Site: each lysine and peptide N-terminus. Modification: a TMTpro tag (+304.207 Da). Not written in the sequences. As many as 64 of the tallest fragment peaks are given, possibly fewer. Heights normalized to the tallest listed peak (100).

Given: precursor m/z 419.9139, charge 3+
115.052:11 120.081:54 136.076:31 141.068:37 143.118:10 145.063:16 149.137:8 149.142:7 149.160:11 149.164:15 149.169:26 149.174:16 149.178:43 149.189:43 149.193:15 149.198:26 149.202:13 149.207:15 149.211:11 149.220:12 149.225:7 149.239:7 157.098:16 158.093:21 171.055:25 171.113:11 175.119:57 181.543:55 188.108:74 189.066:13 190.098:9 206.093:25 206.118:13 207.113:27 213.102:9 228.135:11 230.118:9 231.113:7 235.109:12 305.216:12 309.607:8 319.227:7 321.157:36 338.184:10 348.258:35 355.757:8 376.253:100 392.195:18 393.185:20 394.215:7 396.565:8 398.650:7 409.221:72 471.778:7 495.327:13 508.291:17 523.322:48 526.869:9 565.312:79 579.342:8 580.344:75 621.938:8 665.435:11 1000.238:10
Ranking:
- AFGLGVAYR | 99%
Chemical formula: C53[13C]7H93N13[15N]2O14; Calculated monoisotopic mass: 1256.7202 Da; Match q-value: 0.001; Source protein: Fibronectin type III and SPRY domain-containing protein 1 (Fsd1, Q7TPM6); Neutral mass: 1256.720 Da; Residues whose order the peaks leave open: none
Matched peaks: 175.119 -> y1, 338.184 -> y2, 409.221 -> y3, 508.291 -> y4, 565.312 -> y5, 376.253 -> b1, 523.322 -> b2, 580.344 -> b3, 158.093 -> y1-17, 321.157 -> y2-17, 392.195 -> y3-17, 348.258 -> a1, 495.327 -> a2, 143.118 -> internal GL-28, 157.098 -> internal GV, 171.113 -> internal GL, 207.113 -> internal AY-28, 228.135 -> internal GLG, 235.109 -> internal AY, 120.081 -> immonium F, 136.076 -> immonium Y, 305.216 -> tag ion

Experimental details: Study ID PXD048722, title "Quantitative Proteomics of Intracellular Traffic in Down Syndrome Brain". Sampled organism(s): Mus musculus. The study asks whether chronic fluoxetine treatment in young adulthood changes the synaptic proteome of the cerebral cortex in the Ts65Dn Down syndrome mouse model compared with euploid littermates. Male trisomic and euploid mice received fluoxetine or water from 28 to 88 days of age (4 per group), and synaptic fractions were compared by multiplexed quantitative proteomics. Sample details: strain: Ts65Dn x B6C3F1 offspring; material: cerebral cortex synaptic fraction; extract: Triton-insoluble synaptic fraction. Cleaved with trypsin. Spectrometer: Orbitrap Fusion.